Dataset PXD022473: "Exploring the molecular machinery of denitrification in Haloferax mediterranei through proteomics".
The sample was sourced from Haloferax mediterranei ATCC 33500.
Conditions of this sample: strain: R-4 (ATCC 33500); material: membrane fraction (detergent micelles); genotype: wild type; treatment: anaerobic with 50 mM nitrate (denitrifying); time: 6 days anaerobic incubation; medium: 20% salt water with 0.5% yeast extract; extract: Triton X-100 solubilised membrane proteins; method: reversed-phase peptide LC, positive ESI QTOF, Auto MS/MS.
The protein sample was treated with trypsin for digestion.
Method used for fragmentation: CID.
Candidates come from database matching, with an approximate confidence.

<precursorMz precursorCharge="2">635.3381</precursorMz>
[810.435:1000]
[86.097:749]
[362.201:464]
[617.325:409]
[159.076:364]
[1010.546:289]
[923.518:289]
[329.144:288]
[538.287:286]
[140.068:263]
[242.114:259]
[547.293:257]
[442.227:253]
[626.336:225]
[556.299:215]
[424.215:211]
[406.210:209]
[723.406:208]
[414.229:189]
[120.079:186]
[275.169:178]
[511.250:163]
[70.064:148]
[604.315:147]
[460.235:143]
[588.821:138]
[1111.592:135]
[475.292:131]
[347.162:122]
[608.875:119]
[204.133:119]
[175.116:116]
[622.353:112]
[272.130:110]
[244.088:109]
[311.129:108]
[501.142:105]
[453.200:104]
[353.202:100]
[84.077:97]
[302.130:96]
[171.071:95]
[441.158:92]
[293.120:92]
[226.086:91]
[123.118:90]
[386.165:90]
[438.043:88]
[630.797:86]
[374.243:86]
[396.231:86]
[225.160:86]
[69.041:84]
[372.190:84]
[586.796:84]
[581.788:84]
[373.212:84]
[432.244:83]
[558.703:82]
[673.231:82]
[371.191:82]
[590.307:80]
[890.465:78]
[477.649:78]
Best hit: GTTSLSTFISAGK - confident, 99%
Elemental formula: C55H92N14O20; Theoretical neutral mass: 1268.6612 Da; Matched intensity: 56%; Protein's organism: Haloferax mediterranei; Measured neutral mass: 1268.662 Da; Residues the ladder does not order: G1-T2, G12-K13
Explained peaks: L/I immonium 86.097; F immonium 120.079; b2 159.076; y2 204.133; b3-H2O 242.114; y3 275.169; b4-H2O 329.144; b4 347.162; y7-H2O++ 353.202; y4 362.201; a5 432.244; b5-H2O 442.227; b5 460.235; y5 475.292; y11-H2O++ 547.293; y11++ 556.299; y6 622.353; prec-H2O++ 626.336; y7 723.406; y8 810.435; b9-H2O 890.465; y9 923.518; y10 1010.546; y11 1111.592